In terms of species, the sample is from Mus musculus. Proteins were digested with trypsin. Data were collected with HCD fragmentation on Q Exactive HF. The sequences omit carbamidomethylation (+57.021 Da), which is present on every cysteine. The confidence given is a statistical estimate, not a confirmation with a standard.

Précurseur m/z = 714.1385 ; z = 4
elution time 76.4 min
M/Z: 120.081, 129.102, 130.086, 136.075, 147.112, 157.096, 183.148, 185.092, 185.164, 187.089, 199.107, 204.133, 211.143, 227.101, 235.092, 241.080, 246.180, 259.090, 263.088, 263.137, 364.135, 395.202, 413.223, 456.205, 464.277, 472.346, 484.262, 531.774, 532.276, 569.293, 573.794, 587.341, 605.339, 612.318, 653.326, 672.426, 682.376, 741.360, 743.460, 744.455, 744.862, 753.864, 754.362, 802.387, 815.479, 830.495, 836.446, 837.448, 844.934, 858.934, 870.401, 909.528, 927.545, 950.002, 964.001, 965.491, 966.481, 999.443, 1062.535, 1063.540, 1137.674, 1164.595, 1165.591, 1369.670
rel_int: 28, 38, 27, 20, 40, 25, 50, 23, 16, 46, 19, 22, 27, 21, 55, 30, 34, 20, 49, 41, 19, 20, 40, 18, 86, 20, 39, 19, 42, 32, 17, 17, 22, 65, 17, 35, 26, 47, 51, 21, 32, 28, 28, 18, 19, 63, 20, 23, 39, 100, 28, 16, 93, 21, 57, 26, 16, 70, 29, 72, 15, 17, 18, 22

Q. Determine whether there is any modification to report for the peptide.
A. The answer is no.

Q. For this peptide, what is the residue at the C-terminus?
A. It is lysine (K).

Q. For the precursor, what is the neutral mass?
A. 2852.525 Da, calculated as (m/z − 1.00728) × 4.

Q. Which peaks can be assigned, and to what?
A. 147.112 = y1; 246.180 = y2; 472.346 = y4; 672.426 = y6; 743.460 = y7; 830.495 = y8; 927.545 = y9; 464.277 = y9++; 1137.674 = y11; 413.223 = b3; 484.262 = b4; 612.318 = b5; 741.360 = b6; 870.401 = b7; 999.443 = b8; 1369.670 = b12; 753.864 = b13++; 802.387 = b14++; 858.934 = b15++; 964.001 = b17++; 129.102 = y1-H2O; 130.086 = y1-NH3; 909.528 = y9-H2O; 744.862 = b13-H2O++; 157.096 = int. PS-CO; 183.148 = int. PI-CO; 185.092 = int. PS; 211.143 = int. PI; 241.080 = int. EE-H2O; 259.090 = int. EE; 395.202 = int. GISH; 456.205 = int. PSAAE; 569.293 = int. PSAAEL; 754.362 = b13++ isotope

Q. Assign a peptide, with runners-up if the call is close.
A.
  RQQAQEEELGISHPIPLPSAAELLVK, 99%
Likely also present: MMTPEALTEAFGK (2+), giving 204.133 = y2; 263.088 = b2; 364.135 = b3; 836.446 = y8; 965.491 = y9; 1062.535 = y10